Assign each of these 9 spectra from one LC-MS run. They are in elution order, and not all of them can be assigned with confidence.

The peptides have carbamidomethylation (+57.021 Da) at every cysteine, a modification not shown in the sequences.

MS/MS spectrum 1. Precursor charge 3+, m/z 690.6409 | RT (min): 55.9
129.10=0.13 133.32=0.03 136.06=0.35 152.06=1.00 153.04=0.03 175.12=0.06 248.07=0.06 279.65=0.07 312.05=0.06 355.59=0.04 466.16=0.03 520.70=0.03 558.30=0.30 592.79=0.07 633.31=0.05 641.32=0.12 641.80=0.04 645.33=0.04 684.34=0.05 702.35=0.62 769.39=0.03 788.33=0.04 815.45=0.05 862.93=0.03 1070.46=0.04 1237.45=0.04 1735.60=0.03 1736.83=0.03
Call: SCSIDRS(ph)PGAGSLGSPASQR (confidence 55%); else SCS(ph)IDRSPGAGSLGSPASQR (confidence 30%)
Organism: Homo sapiens
Fragment matches, assuming the first:
129.10=0.13(?) 133.32=0.03(?) 136.06=0.35(?) 152.06=1.00(?) 153.04=0.03(?) 175.12=0.06(y1) 248.07=0.06(b2) 279.65=0.07(y5++) 312.05=0.06(?) 355.59=0.04(?) 466.16=0.03(?) 520.70=0.03(b9++) 558.30=0.30(y5) 592.79=0.07(y13++) 633.31=0.05(?) 641.32=0.12(?) 641.80=0.04(?) 645.33=0.04(y6) 684.34=0.05(y7-H2O) 702.35=0.62(y7) 769.39=0.03(?) 788.33=0.04(b7-H3PO4) 815.45=0.05(y8) 862.93=0.03(y18-H3PO4++) 1070.46=0.04(b11-H3PO4) 1237.45=0.04(b12-H2O) 1735.60=0.03(?) 1736.83=0.03(?)

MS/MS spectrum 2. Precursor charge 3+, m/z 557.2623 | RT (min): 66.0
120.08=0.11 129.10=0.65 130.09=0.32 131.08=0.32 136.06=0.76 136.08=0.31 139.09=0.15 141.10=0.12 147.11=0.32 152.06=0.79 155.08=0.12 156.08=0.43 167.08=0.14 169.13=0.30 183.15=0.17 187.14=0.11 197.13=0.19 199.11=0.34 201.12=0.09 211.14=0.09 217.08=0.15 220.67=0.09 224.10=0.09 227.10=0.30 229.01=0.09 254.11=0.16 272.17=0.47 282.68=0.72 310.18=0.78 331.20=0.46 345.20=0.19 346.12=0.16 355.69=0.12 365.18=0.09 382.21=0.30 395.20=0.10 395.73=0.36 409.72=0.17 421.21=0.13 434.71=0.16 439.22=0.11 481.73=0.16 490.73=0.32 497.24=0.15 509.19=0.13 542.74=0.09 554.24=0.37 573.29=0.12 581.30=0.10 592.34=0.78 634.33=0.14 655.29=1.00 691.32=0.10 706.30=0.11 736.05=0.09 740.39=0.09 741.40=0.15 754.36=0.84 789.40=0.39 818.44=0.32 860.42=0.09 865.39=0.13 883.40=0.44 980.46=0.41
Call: S(ph)PSKPLPEVTDEYK (confidence 98%)
Matched intensity: 55%
Backbone bonds with an ion: 8 of 13
Organism: Homo sapiens
Fragment matches:
120.08=0.11(?) 129.10=0.65(y1-H2O) 130.09=0.32(y1-NH3) 131.08=0.32(?) 136.06=0.76(?) 136.08=0.31(Y immonium) 139.09=0.15(?) 141.10=0.12(?) 147.11=0.32(y1) 152.06=0.79(?) 155.08=0.12(?) 156.08=0.43(?) 167.08=0.14(b2-H3PO4) 169.13=0.30(?) 183.15=0.17(int PL-CO) 187.14=0.11(?) 197.13=0.19(?) 199.11=0.34(int PE-CO) 201.12=0.09(int VT) 211.14=0.09(int PL) 217.08=0.15(int TD) 220.67=0.09(?) 224.10=0.09(?) 227.10=0.30(int PE) 229.01=0.09(?) 254.11=0.16(b3-H3PO4) 272.17=0.47(?) 282.68=0.72(?) 310.18=0.78(y2) 331.20=0.46(?) 345.20=0.19(b7-H3PO4++) 346.12=0.16(int TDE) 355.69=0.12(?) 365.18=0.09(?) 382.21=0.30(b4-H3PO4) 395.20=0.10(?) 395.73=0.36(?) 409.72=0.17(b8-H3PO4++) 421.21=0.13(y3-H2O) 434.71=0.16(?) 439.22=0.11(y3) 481.73=0.16(y8-H2O++) 490.73=0.32(y8++) 497.24=0.15(?) 509.19=0.13(?) 542.74=0.09(?) 554.24=0.37(y4) 573.29=0.12(?) 581.30=0.10(?) 592.34=0.78(b6-H3PO4) 634.33=0.14(?) 655.29=1.00(y5) 691.32=0.10(?) 706.30=0.11(?) 736.05=0.09(?) 740.39=0.09(?) 741.40=0.15(?) 754.36=0.84(y6) 789.40=0.39(?) 818.44=0.32(b8-H3PO4) 860.42=0.09(?) 865.39=0.13(y7-H2O) 883.40=0.44(y7) 980.46=0.41(y8)

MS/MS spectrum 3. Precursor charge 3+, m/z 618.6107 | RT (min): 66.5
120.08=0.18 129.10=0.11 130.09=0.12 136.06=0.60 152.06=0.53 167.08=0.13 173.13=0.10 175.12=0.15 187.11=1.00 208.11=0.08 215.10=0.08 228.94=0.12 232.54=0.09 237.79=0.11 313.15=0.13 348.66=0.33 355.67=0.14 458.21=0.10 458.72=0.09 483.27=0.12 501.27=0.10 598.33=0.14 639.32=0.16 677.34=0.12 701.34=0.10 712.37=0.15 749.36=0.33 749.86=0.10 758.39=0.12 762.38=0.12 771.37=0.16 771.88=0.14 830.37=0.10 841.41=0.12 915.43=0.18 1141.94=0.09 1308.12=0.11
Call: DVGRPNFEEGGPTS(ph)VGR (confidence 60%); else DVGRPNFEEGGPT(ph)SVGR (confidence 30%)
Organism: Homo sapiens
Fragment matches, assuming the first:
120.08=0.18(F immonium) 129.10=0.11(?) 130.09=0.12(?) 136.06=0.60(?) 152.06=0.53(?) 167.08=0.13(?) 173.13=0.10(?) 175.12=0.15(y1) 187.11=1.00(a2) 208.11=0.08(?) 215.10=0.08(b2) 228.94=0.12(?) 232.54=0.09(?) 237.79=0.11(?) 313.15=0.13(int GGPT) 348.66=0.33(y6++) 355.67=0.14(?) 458.21=0.10(b8++) 458.72=0.09(?) 483.27=0.12(?) 501.27=0.10(y5-H3PO4) 598.33=0.14(y6-H3PO4) 639.32=0.16(b6) 677.34=0.12(?) 701.34=0.10(?) 712.37=0.15(y8-H3PO4) 749.36=0.33(?) 749.86=0.10(?) 758.39=0.12(?) 762.38=0.12(?) 771.37=0.16(y15-H3PO4++) 771.88=0.14(?) 830.37=0.10(?) 841.41=0.12(y9-H3PO4) 915.43=0.18(b8) 1141.94=0.09(?) 1308.12=0.11(?)

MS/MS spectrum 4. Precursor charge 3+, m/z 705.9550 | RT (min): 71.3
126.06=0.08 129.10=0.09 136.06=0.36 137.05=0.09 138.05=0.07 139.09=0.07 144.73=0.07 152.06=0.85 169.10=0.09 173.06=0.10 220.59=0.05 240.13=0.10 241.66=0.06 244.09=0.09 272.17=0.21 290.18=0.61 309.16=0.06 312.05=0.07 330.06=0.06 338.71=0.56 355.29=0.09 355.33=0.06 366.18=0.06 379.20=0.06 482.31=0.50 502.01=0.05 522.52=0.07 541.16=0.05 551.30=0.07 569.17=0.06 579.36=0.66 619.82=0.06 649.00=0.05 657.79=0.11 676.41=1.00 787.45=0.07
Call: GDQPAASGDS(ph)DDDEPPPLPR (confidence 45%); else GDQPAAS(ph)GDSDDDEPPPLPR (confidence 45%)
Organism: Homo sapiens
Fragment matches, assuming the first:
126.06=0.08(?) 129.10=0.09(?) 136.06=0.36(?) 137.05=0.09(?) 138.05=0.07(?) 139.09=0.07(?) 144.73=0.07(?) 152.06=0.85(?) 169.10=0.09(int PA) 173.06=0.10(b2) 220.59=0.05(?) 240.13=0.10(int PAA) 241.66=0.06(y4++) 244.09=0.09(int DQ) 272.17=0.21(y2) 290.18=0.61(y5++) 309.16=0.06(?) 312.05=0.07(?) 330.06=0.06(?) 338.71=0.56(y6++) 355.29=0.09(?) 355.33=0.06(?) 366.18=0.06(?) 379.20=0.06(?) 482.31=0.50(y4) 502.01=0.05(?) 522.52=0.07(?) 541.16=0.05(?) 551.30=0.07(?) 569.17=0.06(?) 579.36=0.66(y5) 619.82=0.06(?) 649.00=0.05(?) 657.79=0.11(?) 676.41=1.00(y6) 787.45=0.07(y7-H2O)

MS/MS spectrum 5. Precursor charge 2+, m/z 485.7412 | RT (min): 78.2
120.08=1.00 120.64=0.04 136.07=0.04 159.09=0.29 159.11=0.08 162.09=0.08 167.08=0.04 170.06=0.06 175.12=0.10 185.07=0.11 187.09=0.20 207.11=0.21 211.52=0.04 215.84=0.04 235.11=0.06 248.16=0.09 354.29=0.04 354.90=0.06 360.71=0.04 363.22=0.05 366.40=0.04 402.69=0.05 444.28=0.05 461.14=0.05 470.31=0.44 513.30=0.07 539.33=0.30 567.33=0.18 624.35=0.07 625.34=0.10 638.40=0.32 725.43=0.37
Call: FSVS(ph)PVVR (confidence 95%)
Matched intensity: 60%
Backbone bonds with an ion: 3 of 7
Organism: Homo sapiens
Fragment matches:
120.08=1.00(F immonium) 120.64=0.04(?) 136.07=0.04(?) 159.09=0.29(?) 159.11=0.08(?) 162.09=0.08(?) 167.08=0.04(?) 170.06=0.06(?) 175.12=0.10(y1) 185.07=0.11(?) 187.09=0.20(?) 207.11=0.21(a2) 211.52=0.04(?) 215.84=0.04(?) 235.11=0.06(b2) 248.16=0.09(?) 354.29=0.04(?) 354.90=0.06(?) 360.71=0.04(?) 363.22=0.05(y7-H3PO4++) 366.40=0.04(?) 402.69=0.05(?) 444.28=0.05(?) 461.14=0.05(?) 470.31=0.44(y4) 513.30=0.07(?) 539.33=0.30(y5-H3PO4) 567.33=0.18(?) 624.35=0.07(?) 625.34=0.10(?) 638.40=0.32(y6-H3PO4) 725.43=0.37(y7-H3PO4)

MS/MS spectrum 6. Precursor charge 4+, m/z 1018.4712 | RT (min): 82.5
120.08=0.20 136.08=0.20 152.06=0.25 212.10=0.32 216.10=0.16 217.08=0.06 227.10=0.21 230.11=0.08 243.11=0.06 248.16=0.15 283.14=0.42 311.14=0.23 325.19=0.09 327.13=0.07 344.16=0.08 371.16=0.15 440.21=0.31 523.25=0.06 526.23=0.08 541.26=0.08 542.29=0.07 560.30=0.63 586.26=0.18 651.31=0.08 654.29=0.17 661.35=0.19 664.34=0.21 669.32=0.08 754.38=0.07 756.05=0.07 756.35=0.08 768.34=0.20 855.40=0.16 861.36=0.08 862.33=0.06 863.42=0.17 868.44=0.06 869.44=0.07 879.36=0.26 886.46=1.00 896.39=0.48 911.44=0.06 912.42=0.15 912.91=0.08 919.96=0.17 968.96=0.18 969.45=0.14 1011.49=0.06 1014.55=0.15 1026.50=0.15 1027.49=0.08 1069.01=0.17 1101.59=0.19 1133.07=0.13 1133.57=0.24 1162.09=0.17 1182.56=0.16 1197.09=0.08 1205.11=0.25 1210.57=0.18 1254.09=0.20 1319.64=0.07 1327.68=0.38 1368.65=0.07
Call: FYSQQNQPNLDTQSGPESLLNSQS(ph)PESKPQTPSQTK (confidence 65%); else FYSQQNQPNLDTQSGPESLLNS(ph)QSPESKPQTPSQTK (confidence 30%)
Organism: Homo sapiens
Fragment matches, assuming the first:
120.08=0.20(F immonium) 136.08=0.20(Y immonium) 152.06=0.25(?) 212.10=0.32(int PN) 216.10=0.16(int SQ) 217.08=0.06(int DT) 227.10=0.21(int PE) 230.11=0.08(int TQ) 243.11=0.06(int QN) 248.16=0.15(y2) 283.14=0.42(a2) 311.14=0.23(b2) 325.19=0.09(int PNL) 327.13=0.07(?) 344.16=0.08(int SQQ) 371.16=0.15(?) 440.21=0.31(int PNLD) 523.25=0.06(?) 526.23=0.08(b4) 541.26=0.08(int PNLDT) 542.29=0.07(y5-H2O) 560.30=0.63(y5) 586.26=0.18(?) 651.31=0.08(?) 654.29=0.17(b5) 661.35=0.19(y6) 664.34=0.21(y12++) 669.32=0.08(int PNLDTQ) 754.38=0.07(?) 756.05=0.07(?) 756.35=0.08(?) 768.34=0.20(b6) 855.40=0.16(y15++) 861.36=0.08(?) 862.33=0.06(?) 863.42=0.17(y16-H3PO4++) 868.44=0.06(y8-H2O) 869.44=0.07(y8-NH3) 879.36=0.26(b7-NH3) 886.46=1.00(y8) 896.39=0.48(b7) 911.44=0.06(?) 912.42=0.15(y16++) 912.91=0.08(?) 919.96=0.17(y17-H3PO4++) 968.96=0.18(y17++) 969.45=0.14(?) 1011.49=0.06(?) 1014.55=0.15(y9) 1026.50=0.15(?) 1027.49=0.08(?) 1069.01=0.17(y19++) 1101.59=0.19(y10) 1133.07=0.13(y21-H3PO4++) 1133.57=0.24(y21-H3PO4++ 13C) 1162.09=0.17(?) 1182.56=0.16(y32+++) 1197.09=0.08(?) 1205.11=0.25(y23-H3PO4++) 1210.57=0.18(y22++) 1254.09=0.20(y23++) 1319.64=0.07(y25-H3PO4++) 1327.68=0.38(y12) 1368.65=0.07(y25++)

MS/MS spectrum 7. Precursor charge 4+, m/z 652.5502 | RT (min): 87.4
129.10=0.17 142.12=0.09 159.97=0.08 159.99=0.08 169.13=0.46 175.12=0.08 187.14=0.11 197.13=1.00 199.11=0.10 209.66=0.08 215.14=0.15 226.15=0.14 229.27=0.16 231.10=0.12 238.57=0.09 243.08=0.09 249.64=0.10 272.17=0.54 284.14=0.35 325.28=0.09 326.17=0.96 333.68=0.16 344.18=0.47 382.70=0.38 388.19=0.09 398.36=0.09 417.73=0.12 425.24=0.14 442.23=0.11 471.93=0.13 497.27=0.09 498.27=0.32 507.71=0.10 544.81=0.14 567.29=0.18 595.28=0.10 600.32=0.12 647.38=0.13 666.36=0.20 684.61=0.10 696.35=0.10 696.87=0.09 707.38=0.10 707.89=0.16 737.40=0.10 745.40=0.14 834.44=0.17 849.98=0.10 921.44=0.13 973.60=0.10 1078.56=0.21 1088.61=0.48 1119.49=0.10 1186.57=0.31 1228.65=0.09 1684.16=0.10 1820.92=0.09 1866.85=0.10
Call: AFYKGVAPLWMRQIPY(ph)T(ph)M(ox)MK (confidence 25%); else AFYKGVAPLWMRQIPY(ph)T(ph)MM(ox)K (confidence 25%); else AFYKGVAPLWM(ox)RQIPY(ph)T(ph)MMK (confidence 10%); else none of these (confidence 40%)
Fragment matches, assuming the first:
129.10=0.17(y1-H2O) 142.12=0.09(?) 159.97=0.08(?) 159.99=0.08(?) 169.13=0.46(?) 175.12=0.08(?) 187.14=0.11(?) 197.13=1.00(?) 199.11=0.10(?) 209.66=0.08(?) 215.14=0.15(?) 226.15=0.14(?) 229.27=0.16(?) 231.10=0.12(?) 238.57=0.09(?) 243.08=0.09(?) 249.64=0.10(?) 272.17=0.54(?) 284.14=0.35(?) 325.28=0.09(?) 326.17=0.96(?) 333.68=0.16(b6++) 344.18=0.47(?) 382.70=0.38(?) 388.19=0.09(?) 398.36=0.09(?) 417.73=0.12(b8++) 425.24=0.14(?) 442.23=0.11(?) 471.93=0.13(?) 497.27=0.09(?) 498.27=0.32(?) 507.71=0.10(?) 544.81=0.14(?) 567.29=0.18(b5) 595.28=0.10(?) 600.32=0.12(?) 647.38=0.13(?) 666.36=0.20(b6) 684.61=0.10(?) 696.35=0.10(?) 696.87=0.09(?) 707.38=0.10(?) 707.89=0.16(?) 737.40=0.10(b7) 745.40=0.14(?) 834.44=0.17(b8) 849.98=0.10(?) 921.44=0.13(?) 973.60=0.10(?) 1078.56=0.21(?) 1088.61=0.48(?) 1119.49=0.10(?) 1186.57=0.31(?) 1228.65=0.09(?) 1684.16=0.10(?) 1820.92=0.09(?) 1866.85=0.10(?)

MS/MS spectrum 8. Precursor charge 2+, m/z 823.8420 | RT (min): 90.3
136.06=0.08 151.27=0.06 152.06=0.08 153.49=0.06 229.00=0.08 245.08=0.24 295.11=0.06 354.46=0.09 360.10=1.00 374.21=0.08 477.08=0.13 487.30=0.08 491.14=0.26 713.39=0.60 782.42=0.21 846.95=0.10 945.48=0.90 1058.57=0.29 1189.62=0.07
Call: DEDMLYS(ph)PELAQR (confidence 99%)
Matched intensity: 82%
Backbone bonds with an ion: 6 of 12
Organism: Homo sapiens
Fragment matches:
136.06=0.08(?) 151.27=0.06(?) 152.06=0.08(?) 153.49=0.06(?) 229.00=0.08(?) 245.08=0.24(b2) 295.11=0.06(?) 354.46=0.09(?) 360.10=1.00(b3) 374.21=0.08(y3) 477.08=0.13(?) 487.30=0.08(y4) 491.14=0.26(b4) 713.39=0.60(y6) 782.42=0.21(y7-H3PO4) 846.95=0.10(?) 945.48=0.90(y8-H3PO4) 1058.57=0.29(y9-H3PO4) 1189.62=0.07(?)

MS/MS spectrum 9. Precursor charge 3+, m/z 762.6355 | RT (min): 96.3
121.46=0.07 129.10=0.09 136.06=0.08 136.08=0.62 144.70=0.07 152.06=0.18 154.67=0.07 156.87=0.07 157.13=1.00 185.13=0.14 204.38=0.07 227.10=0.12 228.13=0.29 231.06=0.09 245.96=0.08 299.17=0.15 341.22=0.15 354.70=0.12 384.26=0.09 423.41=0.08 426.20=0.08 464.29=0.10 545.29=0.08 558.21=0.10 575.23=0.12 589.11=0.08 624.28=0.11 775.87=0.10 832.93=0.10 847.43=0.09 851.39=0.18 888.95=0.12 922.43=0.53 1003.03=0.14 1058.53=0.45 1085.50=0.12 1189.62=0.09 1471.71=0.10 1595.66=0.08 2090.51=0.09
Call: GHLDAELDAYMAQT(ph)DPETND (confidence 45%); else GHLDAELDAY(ph)MAQTDPETND (confidence 10%); else none of these (confidence 45%)
Fragment matches, assuming the first:
121.46=0.07(?) 129.10=0.09(?) 136.06=0.08(?) 136.08=0.62(Y immonium) 144.70=0.07(?) 152.06=0.18(?) 154.67=0.07(?) 156.87=0.07(?) 157.13=1.00(?) 185.13=0.14(?) 204.38=0.07(?) 227.10=0.12(?) 228.13=0.29(?) 231.06=0.09(y2-NH3) 245.96=0.08(?) 299.17=0.15(?) 341.22=0.15(?) 354.70=0.12(?) 384.26=0.09(?) 423.41=0.08(?) 426.20=0.08(b8++) 464.29=0.10(?) 545.29=0.08(?) 558.21=0.10(y5-NH3) 575.23=0.12(y5) 589.11=0.08(?) 624.28=0.11(?) 775.87=0.10(?) 832.93=0.10(?) 847.43=0.09(?) 851.39=0.18(b8) 888.95=0.12(?) 922.43=0.53(b9) 1003.03=0.14(?) 1058.53=0.45(?) 1085.50=0.12(b10) 1189.62=0.09(?) 1471.71=0.10(?) 1595.66=0.08(?) 2090.51=0.09(?)

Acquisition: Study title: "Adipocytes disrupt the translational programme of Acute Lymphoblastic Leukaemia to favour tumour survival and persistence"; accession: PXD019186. The analysed material came from Homo sapiens. The peptides come from proteins digested with trypsin. Acquisition: HCD on Q Exactive.